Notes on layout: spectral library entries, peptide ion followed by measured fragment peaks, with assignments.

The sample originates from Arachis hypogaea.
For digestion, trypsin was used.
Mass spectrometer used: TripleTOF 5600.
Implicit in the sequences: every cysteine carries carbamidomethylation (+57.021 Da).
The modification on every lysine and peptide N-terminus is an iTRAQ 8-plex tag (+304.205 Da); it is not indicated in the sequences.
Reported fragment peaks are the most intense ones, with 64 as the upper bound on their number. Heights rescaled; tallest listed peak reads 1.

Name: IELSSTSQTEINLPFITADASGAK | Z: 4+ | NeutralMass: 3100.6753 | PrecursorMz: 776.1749
#m/z Abund assignment
141.098 0.11
143.100 0.13
143.109 0.09
145.101 0.21
171.075 0.09
173.093 0.10 internal TA
200.140 0.09
201.182 0.50
203.185 0.12
212.106 0.11
216.097 0.09 internal SQ
217.135 0.52 internal PF-CO
219.193 0.32
221.196 0.10
228.137 0.18
231.099 0.11 internal TE
245.130 0.48 internal PF
299.136 0.10
305.213 0.29 cleaved tag
358.217 0.15
359.170 0.10
390.297 0.11 a1
418.293 1.00 b1
441.247 0.14
451.319 0.87 y1
459.263 0.12
519.335 0.11 a2
522.350 0.24 y2
547.334 0.76 b2
547.351 0.21
579.367 0.57 y3
579.391 0.23
646.396 0.27
659.439 0.09
660.418 0.44 b3
660.446 0.17
666.383 0.15
666.415 0.38 y4
677.400 0.21
729.449 0.21 b4-H2O
737.414 0.10
737.442 0.13 y5
737.465 0.10
747.454 0.34 b4
816.466 0.17 b5-H2O
834.471 0.10 y6-H2O
834.488 0.10 b5
852.484 0.13 y6
917.513 0.19 b6-H2O
935.510 0.12
935.547 0.12 b6
1004.533 0.11
1004.562 0.12 b7-H2O
1022.565 0.11 b7
1024.539 0.11 y8
1024.577 0.13
1150.634 0.11 b8
1233.666 0.14 b9-H2O
1251.669 0.13 b9
1362.697 0.16 b10-H2O
1380.678 0.10
1380.720 0.14 b10
1381.776 0.10 y11
1589.818 0.10 b12-H2O
END
Match confidence: 0.99